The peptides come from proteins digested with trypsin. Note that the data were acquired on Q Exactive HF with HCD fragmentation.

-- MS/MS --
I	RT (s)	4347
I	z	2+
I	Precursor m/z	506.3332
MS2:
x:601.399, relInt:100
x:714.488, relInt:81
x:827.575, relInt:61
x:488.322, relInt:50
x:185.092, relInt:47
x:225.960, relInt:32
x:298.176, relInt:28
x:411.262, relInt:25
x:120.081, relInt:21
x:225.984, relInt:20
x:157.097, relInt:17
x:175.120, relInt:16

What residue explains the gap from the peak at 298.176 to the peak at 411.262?
The gap equals 113.086 and corresponds to leucine or isoleucine (L/I), which has a residue mass of 113.084.

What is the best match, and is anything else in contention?
- SPLLLSLLR | confident

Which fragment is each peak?
157.097 → a2+
175.120 → y1+
185.092 → b2+
298.176 → b3+
411.262 → b4+
488.322 → y4+
601.399 → y5+
714.488 → y6+
827.575 → y7+

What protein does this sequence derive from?
Putative hamartin-like (SMAX5B_015238, A0A2U9BU50), residues 111 to 119; it is shared, with other genes numbering 1.

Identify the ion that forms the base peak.
It is y5+ at m/z 601.399: the last 5 residues (LSLLR), charge 1+.

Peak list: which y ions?
y1, y4, y5, y6 and y7.